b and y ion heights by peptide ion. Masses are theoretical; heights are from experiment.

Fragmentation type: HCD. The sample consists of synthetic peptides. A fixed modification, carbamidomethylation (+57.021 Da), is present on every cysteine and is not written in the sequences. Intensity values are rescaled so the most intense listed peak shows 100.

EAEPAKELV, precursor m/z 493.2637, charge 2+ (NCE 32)
118.09=42 "y1"
201.09=44 "b2"
231.17=9 "y2"
328.70=70 "y6 2+"
330.13=7 "b3"
360.21=2 "y3"
393.22=8 "y7 2+"
434.72=2 "b8 2+"
488.31=25 "y4"
559.34=19 "y5"
626.31=2 "b6"
656.40=100 "y6"
755.36=14 "b7"
785.44=7 "y7"
856.48=2 "y8"
868.44=7 "b8"

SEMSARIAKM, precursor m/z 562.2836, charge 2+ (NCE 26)
150.06=29 "y1"
217.08=89 "b2"
278.15=22 "y2"
348.12=16 "b3"
454.25=73 "y8 2+"
487.76=26 "b9 2+"
518.77=17 "y9 2+"
618.38=10 "y5"
662.29=13 "b6"
689.41=23 "y6"
775.38=30 "b7"
776.44=41 "y7"
846.41=100 "b8"
907.49=75 "y8"
974.51=29 "b9"

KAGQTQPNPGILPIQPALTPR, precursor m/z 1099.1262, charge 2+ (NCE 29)
175.12=19 "y1"
272.17=19 "y2"
373.22=8 "y3"
385.22=9 "b4"
486.27=15 "b5"
557.34=6 "y5"
614.33=84 "b6"
654.39=55 "y6"
782.45=15 "y7"
792.47=9 "y15 2+"
825.42=54 "b8"
992.59=100 "y9"
1092.58=27 "b11"
1105.67=42 "y10"
1205.66=41 "b12"
1275.78=6 "y12"
1372.83=45 "y13"
1583.93=34 "y15"

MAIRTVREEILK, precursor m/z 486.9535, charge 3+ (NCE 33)
147.11=25 "y1"
203.08=2 "b2"
260.20=5 "y2"
316.17=3 "b3"
414.75=2 "b7 2+"
472.27=2 "b4"
479.27=4 "b8 2+"
543.79=100 "b9 2+"
600.33=51 "b10 2+"
628.89=1 "y10 2+"
656.87=33 "b11 2+"
664.41=4 "y11 2+"

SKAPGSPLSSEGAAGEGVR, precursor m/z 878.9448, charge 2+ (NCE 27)
175.12=2 "y1"
216.13=9 "b2"
287.17=11 "b3"
331.21=4 "y3"
517.27=2 "y5"
528.28=7 "b6"
588.31=2 "y6"
615.31=7 "y13 2+"
658.83=2 "y14 2+"
716.37=6 "y8"
735.86=100 "y16 2+"
738.41=2 "b8"
771.38=47 "y17 2+"
835.43=2 "y18 2+"
845.41=3 "y9"
932.44=3 "y10"
1019.48=7 "y11"
1041.52=2 "b11"
1132.56=2 "y12"
1229.61=23 "y13"
1316.64=3 "y14"
1373.67=4 "y15"
1470.72=22 "y16"
1541.76=5 "y17"

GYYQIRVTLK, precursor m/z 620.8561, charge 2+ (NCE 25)
147.11=75 "y1"
221.09=23 "b2"
260.20=36 "y2"
361.24=21 "y3"
384.16=20 "b3"
429.28=11 "y7 2+"
440.74=3 "b7 2+"
460.31=12 "y4"
491.26=17 "b8 2+"
510.81=100 "y8 2+"
512.21=11 "b4"
547.80=9 "b9 2+"
592.35=13 "y9 2+"
616.41=45 "y5"
625.30=6 "b5"
729.50=41 "y6"
781.40=12 "b6"
857.56=49 "y7"
880.47=19 "b7"
981.52=51 "b8"
1020.62=39 "y8"
1094.60=93 "b9"

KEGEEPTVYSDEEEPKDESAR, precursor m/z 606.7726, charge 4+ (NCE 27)
175.12=2 "y1"
333.19=2 "y3"
335.66=2 "b6 2+"
386.18=5 "b7 2+"
401.71=7 "y7 2+"
435.71=1 "b8 2+"
444.21=2 "b4"
462.23=4 "y4"
464.54=2 "y12 3+"
517.25=1 "b9 2+"
518.89=16 "y13 3+"
530.75=3 "y9 2+"
551.91=2 "y14 3+"
573.25=18 "b5"
577.26=3 "y5"
595.27=11 "y10 2+"
617.95=5 "y16 3+"
618.27=5 "b11 2+"
652.78=23 "y11 2+"
696.30=72 "y12 2+"
771.35=24 "b7"
777.83=100 "y13 2+"
802.41=12 "y7"
827.37=19 "y14 2+"
870.42=20 "b8"
877.89=4 "y15 2+"
931.45=3 "y8"
1033.48=1 "b9"
1060.49=1 "y9"

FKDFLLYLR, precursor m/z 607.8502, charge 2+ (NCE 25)
175.12=5 "y1"
276.17=39 "b2"
288.20=4 "y2"
391.20=16 "b3"
451.27=14 "y3"
534.32=27 "y8 2+"
538.27=6 "b4"
564.35=22 "y4"
651.35=8 "b5"
677.43=17 "y5"
764.43=7 "b6"
824.50=23 "y6"
927.50=2 "b7"
939.53=100 "y7"
1040.58=3 "b8"
1067.62=1 "y8"

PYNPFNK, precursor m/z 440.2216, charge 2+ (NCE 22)
147.11=9 "y1"
261.12=44 "b2"
261.16=13 "y2"
375.17=42 "b3"
408.22=4 "y3"
472.22=4 "b4"
505.28=55 "y4"
619.32=100 "y5"
733.33=6 "b6"
782.38=67 "y6"